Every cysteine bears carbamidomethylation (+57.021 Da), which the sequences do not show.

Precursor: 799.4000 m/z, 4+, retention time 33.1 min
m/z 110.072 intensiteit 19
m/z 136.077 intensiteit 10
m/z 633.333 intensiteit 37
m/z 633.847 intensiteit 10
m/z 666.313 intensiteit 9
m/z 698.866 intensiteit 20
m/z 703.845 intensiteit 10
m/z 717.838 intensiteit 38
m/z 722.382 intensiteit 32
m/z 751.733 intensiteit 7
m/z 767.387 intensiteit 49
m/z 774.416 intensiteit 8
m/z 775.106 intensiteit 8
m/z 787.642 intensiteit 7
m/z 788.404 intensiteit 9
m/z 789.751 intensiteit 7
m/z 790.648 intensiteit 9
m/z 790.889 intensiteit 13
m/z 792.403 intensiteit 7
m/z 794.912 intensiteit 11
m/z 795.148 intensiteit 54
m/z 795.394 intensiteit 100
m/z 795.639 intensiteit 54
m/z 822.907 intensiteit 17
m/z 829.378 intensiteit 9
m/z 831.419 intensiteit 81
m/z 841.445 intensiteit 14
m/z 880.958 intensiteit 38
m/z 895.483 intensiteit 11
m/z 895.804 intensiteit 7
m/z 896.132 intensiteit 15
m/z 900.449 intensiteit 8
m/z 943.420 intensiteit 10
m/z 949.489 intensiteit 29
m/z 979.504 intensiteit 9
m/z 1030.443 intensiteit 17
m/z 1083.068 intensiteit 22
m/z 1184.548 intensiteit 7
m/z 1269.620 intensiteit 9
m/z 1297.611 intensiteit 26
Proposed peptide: RAGMSYYNSPGLHVQHMGTSHGITRPSPR
Match probability: 0.90
Modifications: none | Error: +9.3 ppm | Matched intensity: 79% | From protein: Coiled-coil domain-containing protein 6 (CCDC6, Q16204) | Location: 387-415 | Taxon: Homo sapiens | Stretches of unproven order: R1-Y6, P10-L12, G18-R29
What each peak is: H immonium at 110.07, Y immonium at 136.08, y(12)++ at 633.33, b(6) at 666.31, y(13)++ at 698.87, b(13)++ at 717.84, y(20)+++ at 722.38, y(14)++ at 767.39, precursor-NH3++++ at 795.15, precursor-NH3++++ 13C at 795.39, precursor-NH3++++ 13C2 at 795.64, y(15)-NH3++ at 822.91, b(7) at 829.38, y(15)++ at 831.42, y(16)++ at 880.96, b(8) at 943.42, y(17)++ at 949.49, b(9) at 1030.44, y(20)++ at 1083.07, a(12) at 1269.62, b(12) at 1297.61

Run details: The specimen is from Homo sapiens. For these spectra the fragmentation method was HCD.